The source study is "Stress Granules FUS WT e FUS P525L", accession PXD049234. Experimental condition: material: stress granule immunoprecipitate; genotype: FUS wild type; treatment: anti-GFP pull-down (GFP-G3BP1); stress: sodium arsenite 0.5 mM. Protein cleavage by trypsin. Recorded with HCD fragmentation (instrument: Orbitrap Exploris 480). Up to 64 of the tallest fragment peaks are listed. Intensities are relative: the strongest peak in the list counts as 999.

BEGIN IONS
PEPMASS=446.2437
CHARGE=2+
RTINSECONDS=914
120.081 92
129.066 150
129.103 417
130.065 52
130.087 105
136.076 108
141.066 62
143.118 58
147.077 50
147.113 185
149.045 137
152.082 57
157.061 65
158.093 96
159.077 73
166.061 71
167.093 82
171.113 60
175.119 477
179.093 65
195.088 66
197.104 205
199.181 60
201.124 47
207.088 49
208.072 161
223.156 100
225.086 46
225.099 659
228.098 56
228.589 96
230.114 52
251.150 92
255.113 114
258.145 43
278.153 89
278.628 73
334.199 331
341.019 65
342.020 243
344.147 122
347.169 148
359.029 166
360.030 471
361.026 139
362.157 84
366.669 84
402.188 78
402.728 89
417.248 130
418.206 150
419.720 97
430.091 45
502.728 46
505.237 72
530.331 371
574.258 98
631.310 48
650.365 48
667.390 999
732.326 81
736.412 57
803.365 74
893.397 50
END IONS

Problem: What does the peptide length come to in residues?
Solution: 7 residues.

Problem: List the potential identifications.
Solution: SHHILER (high, 99%)

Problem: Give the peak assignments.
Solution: 158.093: y1-NH3+, 175.119: y1+, 197.104: a2+, 207.088: b2-H2O+, 223.156: int. HI-CO, 225.099: b2+, 251.150: int. HI, 334.199: y5++, 344.147: b3-H2O+, 362.157: b3+, 402.728: y6++, 417.248: y3+, 530.331: y4+, 650.365: y5-NH3+, 667.390: y5+

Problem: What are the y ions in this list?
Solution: y1, y3, y4, y5 and y6.

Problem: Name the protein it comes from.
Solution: Centrosomal protein of 63 kDa (CEP63, Q96MT8), residues 674 to 680.

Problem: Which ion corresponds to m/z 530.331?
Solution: m/z 530.331, ion y4+, the last 4 residues (ILER), charge 1+.